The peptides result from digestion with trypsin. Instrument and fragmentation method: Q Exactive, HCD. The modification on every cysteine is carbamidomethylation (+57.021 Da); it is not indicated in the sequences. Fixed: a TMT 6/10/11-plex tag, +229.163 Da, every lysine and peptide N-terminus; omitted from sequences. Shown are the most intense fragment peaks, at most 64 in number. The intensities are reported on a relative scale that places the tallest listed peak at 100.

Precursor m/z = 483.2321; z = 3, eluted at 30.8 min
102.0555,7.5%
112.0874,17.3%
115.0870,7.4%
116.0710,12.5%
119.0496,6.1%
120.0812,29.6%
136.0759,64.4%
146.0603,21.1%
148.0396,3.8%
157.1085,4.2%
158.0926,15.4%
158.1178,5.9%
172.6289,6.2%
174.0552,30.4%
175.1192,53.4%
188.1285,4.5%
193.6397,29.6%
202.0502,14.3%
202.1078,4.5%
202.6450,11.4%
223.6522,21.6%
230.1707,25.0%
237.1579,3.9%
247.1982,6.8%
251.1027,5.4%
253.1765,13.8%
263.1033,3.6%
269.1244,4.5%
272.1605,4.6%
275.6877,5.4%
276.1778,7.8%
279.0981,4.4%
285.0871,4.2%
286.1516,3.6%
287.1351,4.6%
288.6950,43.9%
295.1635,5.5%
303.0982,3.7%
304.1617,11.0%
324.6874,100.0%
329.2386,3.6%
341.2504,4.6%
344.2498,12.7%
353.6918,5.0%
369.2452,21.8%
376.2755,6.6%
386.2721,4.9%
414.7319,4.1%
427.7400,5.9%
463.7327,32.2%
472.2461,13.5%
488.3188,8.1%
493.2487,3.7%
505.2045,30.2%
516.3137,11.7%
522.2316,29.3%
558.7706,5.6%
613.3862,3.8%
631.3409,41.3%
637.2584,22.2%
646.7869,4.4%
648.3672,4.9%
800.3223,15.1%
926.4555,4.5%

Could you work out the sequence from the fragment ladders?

Taking the precursor at m/z 483.2321 with its charge of 3+, we get a neutral mass of 1446.674 Da.

y series from the C-terminal end, starting value H2O + H+ (19.018):
y1 175.1192: +156.1014 = R
y2 304.1617: +129.0425 = E
y 522.2316: +218.0699 = a gap that may be A + M(+15.99), or M + S (this step gives no order)
y 637.2584: +115.0268 = D
y 800.3223: +163.0639 = Y
Interval from the last y ion to the full peptide (MH+): 647.36 = residues not identified by this step

b series, N-terminal end first, starting from the mass of a proton (1.007):
b1 386.2721: +385.2648 = R with the terminal +229.16
b3 648.3672: +262.0951 = a gap that may be D + F, or M + M (this step gives no order)
b5 926.4555: +278.0883 = a gap that may be D + Y, or M + M(+15.99) (this step gives no order)
How far from the last b ion to MH+ minus water? 503.22 = residues not identified by this step

The steps fix R[gap 262.0951]YD[gap 218.0699]ER, where a mass stands for residues that they leave open.

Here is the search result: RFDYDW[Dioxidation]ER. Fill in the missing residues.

262.0951 = FD (calculated 262.095)
218.0699 = W[Dioxidation] (calculated 218.069)
Its calculated mass is 1446.673 Da, and the precursor gives 1446.674.

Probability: 90%
Peaks accounted for:
102.0555	Imm-E
112.0874	Imm-R-NH3
120.0812	Imm-F
136.0759	Imm-Y
157.1085	y1-H2O
158.0926	y1-NH3
175.1192	y1
193.6397	b1²⁺
230.1707	cleaved tag
251.1027	int(DY-CO)
263.1033	int(FD)
279.0981	int(DY)
286.1516	y2-H2O
287.1351	y2-NH3
304.1617	y2
324.6874	b3²⁺
386.2721	b1
463.7327	b5²⁺
505.2045	y3-NH3
516.3137	b2-NH3
522.2316	y3
631.3409	b3-NH3
637.2584	y4
648.3672	b3
800.3223	y5
926.4555	b5